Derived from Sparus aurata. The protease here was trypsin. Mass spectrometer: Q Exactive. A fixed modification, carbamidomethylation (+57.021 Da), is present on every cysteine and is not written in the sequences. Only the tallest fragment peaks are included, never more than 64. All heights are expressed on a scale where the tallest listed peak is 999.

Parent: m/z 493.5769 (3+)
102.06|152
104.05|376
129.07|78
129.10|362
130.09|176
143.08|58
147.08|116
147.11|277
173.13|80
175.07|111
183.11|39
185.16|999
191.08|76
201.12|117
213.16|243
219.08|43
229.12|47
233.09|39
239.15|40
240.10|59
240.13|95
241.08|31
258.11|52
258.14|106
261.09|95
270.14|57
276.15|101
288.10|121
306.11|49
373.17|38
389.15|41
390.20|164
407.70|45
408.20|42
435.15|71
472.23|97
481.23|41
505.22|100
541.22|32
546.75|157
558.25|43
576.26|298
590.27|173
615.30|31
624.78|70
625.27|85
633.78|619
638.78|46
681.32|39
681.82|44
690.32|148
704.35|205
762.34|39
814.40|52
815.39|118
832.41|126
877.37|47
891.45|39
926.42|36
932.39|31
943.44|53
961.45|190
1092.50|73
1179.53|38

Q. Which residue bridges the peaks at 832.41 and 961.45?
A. The difference is 129.04, which corresponds to glutamate (E), residue mass 129.04.

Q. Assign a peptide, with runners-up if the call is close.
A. VLSSMEQKADNEK
Confidence: 99%

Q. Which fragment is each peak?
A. y1 +K = 147.11, y2 +E = 276.15, y3 +N = 390.20, y4 +D = 505.22, y5 +A = 576.26, y6 +K = 704.35, y7 +Q = 832.41, y8 +E = 961.45, y8^2+ = 481.23, y9 +M = 1092.50, y9^2+ = 546.75, y10 +S = 1179.53, y10^2+ = 590.27, y11^2+ +S = 633.78, y12^2+ +L = 690.32, b2 +VL = 213.16, y1-H2O = 129.10, y1-NH3 = 130.09, y2-H2O = 258.14, y3-NH3 = 373.17, y5-H2O = 558.25, y7-H2O = 814.40, y7-NH3 = 815.39, y7-H2O^2+ = 407.70, y7-NH3^2+ = 408.20, y8-H2O = 943.44, y8-H2O^2+ = 472.23, y11-H2O^2+ = 624.78, y11-NH3^2+ = 625.27, y12-H2O^2+ = 681.32, y12-NH3^2+ = 681.82, a2 = 185.16, int SS-CO = 147.08, int LS-CO = 173.13, int SS = 175.07, int LS-H2O = 183.11, int SM-CO = 191.08, int LS = 201.12, int SM = 219.08, int ME-CO = 233.09, int EQ-H2O = 240.10, int EQ = 258.11, int ME = 261.09, int SSM-H2O = 288.10, int SSM = 306.11, int MEQ = 389.15, int SSME = 435.15, immonium E = 102.06, immonium M = 104.05

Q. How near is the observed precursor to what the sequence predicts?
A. The error is +0.4 ppm relative to the theoretical m/z of 493.5767.

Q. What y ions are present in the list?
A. y1, y2, y3, y4, y5, y6, y7, y8, y9, y10, y11 and y12.